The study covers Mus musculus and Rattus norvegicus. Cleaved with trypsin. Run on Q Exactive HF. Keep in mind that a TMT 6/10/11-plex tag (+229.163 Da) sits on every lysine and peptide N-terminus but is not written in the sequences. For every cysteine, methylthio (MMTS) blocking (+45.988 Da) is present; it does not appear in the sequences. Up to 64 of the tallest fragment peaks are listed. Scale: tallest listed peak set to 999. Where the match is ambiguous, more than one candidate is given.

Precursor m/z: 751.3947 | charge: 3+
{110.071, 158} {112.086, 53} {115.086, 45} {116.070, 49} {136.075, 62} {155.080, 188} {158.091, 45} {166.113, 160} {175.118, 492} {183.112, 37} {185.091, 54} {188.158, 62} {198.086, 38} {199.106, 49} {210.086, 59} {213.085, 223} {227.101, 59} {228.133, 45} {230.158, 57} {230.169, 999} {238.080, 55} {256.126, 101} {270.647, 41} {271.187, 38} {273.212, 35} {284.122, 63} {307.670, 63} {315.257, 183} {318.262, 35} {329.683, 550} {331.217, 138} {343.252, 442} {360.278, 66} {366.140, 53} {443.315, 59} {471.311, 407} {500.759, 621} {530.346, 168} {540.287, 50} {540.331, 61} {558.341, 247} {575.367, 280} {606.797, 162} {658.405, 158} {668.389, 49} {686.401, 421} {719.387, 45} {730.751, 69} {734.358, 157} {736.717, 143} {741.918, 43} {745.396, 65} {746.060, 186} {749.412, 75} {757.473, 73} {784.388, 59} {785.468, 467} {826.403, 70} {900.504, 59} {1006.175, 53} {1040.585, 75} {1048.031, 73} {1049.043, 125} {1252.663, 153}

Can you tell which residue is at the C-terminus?
Arginine, symbol R.

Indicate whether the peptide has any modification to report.
Nope.

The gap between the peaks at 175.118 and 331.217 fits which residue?
The two peaks differ by 156.099; this matches arginine (R), residue mass 156.101.

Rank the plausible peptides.
LQSQVPGTPDAGVDTPERR
Estimated confidence: high, 99%

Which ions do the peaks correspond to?
- 112.086: imm R-NH3
- 155.080: PG internal
- 158.091: y1-NH3
- 166.113: y2++
- 175.118: y1
- 185.091: PD-CO internal
- 199.106: TP internal
- 213.085: PD internal
- 227.101: PE internal
- 228.133: QV internal
- 230.169: tag ion
- 256.126: PGT internal
- 270.647: y4-NH3++
- 284.122: PDA internal
- 315.257: a1
- 329.683: y5++
- 331.217: y2
- 343.252: b1
- 443.315: a2
- 471.311: b2
- 500.759: y9++
- 530.346: a3
- 540.287: y4-NH3
- 540.331: b3-H2O
- 558.341: b3
- 606.797: y11++
- 658.405: a4
- 668.389: b4-H2O
- 686.401: b4
- 734.358: y14++
- 745.396: prec-H2O+++
- 757.473: a5
- 785.468: b5
- 1040.585: b8
- 1252.663: b10

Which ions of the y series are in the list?
y1, y2, y5, y9, y11 and y14.

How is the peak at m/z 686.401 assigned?
m/z 686.401 is labelled b4, which refers to the first 4 residues (LQSQ), charge 1+.

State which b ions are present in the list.
b1, b2, b3, b4, b5, b8 and b10.